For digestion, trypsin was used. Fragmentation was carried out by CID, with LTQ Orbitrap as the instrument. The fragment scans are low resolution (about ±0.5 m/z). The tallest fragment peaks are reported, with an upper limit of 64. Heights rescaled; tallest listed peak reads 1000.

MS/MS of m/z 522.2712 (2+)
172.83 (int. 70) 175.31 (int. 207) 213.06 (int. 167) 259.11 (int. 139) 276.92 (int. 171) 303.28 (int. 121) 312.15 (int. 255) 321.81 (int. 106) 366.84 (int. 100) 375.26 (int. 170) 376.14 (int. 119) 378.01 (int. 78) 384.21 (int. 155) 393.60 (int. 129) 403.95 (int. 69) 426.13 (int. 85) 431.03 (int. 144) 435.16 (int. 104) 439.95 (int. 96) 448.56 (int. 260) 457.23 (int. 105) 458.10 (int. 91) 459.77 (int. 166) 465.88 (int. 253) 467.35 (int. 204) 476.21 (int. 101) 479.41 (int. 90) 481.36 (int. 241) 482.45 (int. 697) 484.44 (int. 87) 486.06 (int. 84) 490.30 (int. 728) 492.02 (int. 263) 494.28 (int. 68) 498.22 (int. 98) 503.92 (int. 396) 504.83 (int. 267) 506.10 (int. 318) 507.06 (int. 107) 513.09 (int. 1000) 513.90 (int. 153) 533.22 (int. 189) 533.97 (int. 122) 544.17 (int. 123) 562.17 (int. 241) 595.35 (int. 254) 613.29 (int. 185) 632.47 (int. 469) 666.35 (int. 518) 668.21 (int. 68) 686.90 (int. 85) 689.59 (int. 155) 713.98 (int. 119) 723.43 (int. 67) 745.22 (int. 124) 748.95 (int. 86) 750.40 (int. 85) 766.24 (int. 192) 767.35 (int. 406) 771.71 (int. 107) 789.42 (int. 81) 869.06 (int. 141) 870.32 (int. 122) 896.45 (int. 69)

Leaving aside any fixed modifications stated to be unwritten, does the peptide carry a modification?
Yes. Mods: oxidation on M1.

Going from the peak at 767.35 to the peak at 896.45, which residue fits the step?
Delta = 129.10; match: glutamate (E) (residue mass 129.04).

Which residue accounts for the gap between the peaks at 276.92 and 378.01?
Observed 101.09, residue mass 101.05, matched to threonine (T).

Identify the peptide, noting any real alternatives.
M[+15.9949]ETAIGLHR 0.99

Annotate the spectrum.
259.11 b2-H2O, 276.92 b2, 312.15 y2, 378.01 b3, 384.21 y7++, 431.03 b4-H2O, 482.45 y4, 513.09 p-H2O++, 544.17 b5-H2O, 562.17 b5, 595.35 y5, 666.35 y6, 750.40 y7-NH3, 767.35 y7, 896.45 y8